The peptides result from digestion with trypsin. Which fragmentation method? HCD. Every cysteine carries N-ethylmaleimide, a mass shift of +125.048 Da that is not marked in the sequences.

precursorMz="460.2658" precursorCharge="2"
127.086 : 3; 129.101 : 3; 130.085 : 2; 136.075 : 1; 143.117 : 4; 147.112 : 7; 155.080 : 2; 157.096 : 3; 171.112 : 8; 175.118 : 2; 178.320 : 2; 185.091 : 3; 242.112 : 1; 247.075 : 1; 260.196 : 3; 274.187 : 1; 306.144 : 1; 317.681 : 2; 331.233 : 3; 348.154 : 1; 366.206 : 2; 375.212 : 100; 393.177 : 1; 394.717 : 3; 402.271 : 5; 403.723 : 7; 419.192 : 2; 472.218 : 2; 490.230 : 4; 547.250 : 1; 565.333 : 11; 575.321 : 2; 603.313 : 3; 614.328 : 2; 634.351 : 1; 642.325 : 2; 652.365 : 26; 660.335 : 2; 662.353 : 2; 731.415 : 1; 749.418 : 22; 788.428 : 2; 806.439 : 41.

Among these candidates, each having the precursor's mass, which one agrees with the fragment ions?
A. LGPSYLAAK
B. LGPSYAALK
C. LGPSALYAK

B.

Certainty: 0.99
Labelled peaks:
147.112  y1
260.196  y2
331.233  y3
402.271  y4
565.333  y5
652.365  y6
749.418  y7
375.212  y7++
806.439  y8
403.723  y8++
171.112  b2
660.335  b7
129.101  y1-H2O
130.085  y1-NH3
634.351  y6-H2O
317.681  y6-H2O++
366.206  y7-H2O++
788.428  y8-H2O
394.717  y8-H2O++
642.325  b7-H2O
143.117  a2
127.086  int GP-CO
155.080  int GP
157.096  int PS-CO
185.091  int PS
242.112  int GPS
306.144  int YAA
348.154  int PSY
393.177  int SYAA
419.192  int PSYA
490.230  int PSYAA
603.313  int PSYAAL
136.075  immonium Y